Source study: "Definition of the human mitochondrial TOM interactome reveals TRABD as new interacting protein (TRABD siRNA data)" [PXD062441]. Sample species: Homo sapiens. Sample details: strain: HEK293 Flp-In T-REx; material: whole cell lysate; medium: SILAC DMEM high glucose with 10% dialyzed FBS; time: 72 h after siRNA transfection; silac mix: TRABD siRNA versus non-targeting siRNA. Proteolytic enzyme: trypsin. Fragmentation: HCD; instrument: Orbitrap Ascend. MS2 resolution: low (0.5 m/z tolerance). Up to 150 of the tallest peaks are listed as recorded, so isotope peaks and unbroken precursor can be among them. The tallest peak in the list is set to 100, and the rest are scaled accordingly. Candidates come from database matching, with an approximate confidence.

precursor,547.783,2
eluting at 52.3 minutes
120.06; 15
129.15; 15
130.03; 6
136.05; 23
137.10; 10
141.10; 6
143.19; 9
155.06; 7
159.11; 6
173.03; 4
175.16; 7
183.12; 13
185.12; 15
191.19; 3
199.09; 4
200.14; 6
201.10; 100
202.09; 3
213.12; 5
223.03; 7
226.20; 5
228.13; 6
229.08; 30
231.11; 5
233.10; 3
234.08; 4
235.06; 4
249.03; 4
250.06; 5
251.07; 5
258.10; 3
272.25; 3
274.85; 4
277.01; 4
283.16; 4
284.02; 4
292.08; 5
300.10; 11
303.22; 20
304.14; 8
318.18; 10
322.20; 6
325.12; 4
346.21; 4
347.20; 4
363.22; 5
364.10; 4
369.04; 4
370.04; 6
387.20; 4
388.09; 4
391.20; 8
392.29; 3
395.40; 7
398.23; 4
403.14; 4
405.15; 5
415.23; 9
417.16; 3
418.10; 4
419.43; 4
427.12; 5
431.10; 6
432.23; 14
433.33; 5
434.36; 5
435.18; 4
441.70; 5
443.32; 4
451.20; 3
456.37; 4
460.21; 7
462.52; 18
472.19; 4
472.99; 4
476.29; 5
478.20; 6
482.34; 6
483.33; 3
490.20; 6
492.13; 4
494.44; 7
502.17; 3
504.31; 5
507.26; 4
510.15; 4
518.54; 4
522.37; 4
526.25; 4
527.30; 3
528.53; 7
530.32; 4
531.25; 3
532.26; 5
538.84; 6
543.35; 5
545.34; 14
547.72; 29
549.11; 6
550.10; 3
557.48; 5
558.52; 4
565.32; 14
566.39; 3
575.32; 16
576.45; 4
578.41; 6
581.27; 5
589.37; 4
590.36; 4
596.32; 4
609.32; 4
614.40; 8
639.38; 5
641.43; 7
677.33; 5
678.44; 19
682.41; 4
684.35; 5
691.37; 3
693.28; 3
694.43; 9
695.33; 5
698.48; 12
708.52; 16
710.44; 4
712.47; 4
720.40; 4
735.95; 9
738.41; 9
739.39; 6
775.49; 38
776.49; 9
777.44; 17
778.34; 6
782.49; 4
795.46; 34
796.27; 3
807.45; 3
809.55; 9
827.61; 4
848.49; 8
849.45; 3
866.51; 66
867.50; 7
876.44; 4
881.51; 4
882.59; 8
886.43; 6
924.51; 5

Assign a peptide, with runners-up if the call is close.
DLASYLNYK[Label:13C(6)15N(2)] (0.99)

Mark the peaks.
immonium Y = 136.05 | y1+ = 155.06 | a2+ = 201.10 | b2+ = 229.08 | b3+ = 300.10 | y2+ = 318.18 | b4+ = 387.20 | y3-NH3+ = 415.23 | y3+ = 432.23 | y3+ M+1 = 433.33 | b5-H2O+ = 532.26 | y4+ = 545.34 | y5+ = 708.52 | b7+ = 777.44 | y6+ = 795.46 | y6+ M+1 = 796.27 | y7-H2O+ = 848.49 | y7+ = 866.51 | y7+ M+1 = 867.50

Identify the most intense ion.
m/z 201.10, ion a2+, the first 2 residues (DL), charge 1+, minus CO.

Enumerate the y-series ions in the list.
y1, y2, y3, y4, y5, y6 and y7.

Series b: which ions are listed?
b2, b3, b4 and b7.